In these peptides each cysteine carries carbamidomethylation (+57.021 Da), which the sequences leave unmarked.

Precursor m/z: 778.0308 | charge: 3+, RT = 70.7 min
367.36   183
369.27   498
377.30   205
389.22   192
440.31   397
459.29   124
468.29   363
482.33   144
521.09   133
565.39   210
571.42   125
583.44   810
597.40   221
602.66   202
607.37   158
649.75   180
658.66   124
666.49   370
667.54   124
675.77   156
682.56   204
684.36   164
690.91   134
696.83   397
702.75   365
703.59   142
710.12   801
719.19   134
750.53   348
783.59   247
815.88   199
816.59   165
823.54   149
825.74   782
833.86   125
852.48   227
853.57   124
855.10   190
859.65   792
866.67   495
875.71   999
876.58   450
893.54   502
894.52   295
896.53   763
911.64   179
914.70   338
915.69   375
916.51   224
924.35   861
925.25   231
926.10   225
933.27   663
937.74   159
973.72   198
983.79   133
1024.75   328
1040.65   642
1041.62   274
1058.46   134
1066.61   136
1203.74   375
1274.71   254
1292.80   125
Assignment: none found

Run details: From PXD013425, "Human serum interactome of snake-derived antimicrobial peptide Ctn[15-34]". The biological source of the sample is Homo sapiens. The peptides come from proteins digested with trypsin. Instrument and fragmentation method: LTQ Orbitrap Velos, CID. The fragment scans are low resolution (about ±0.5 m/z).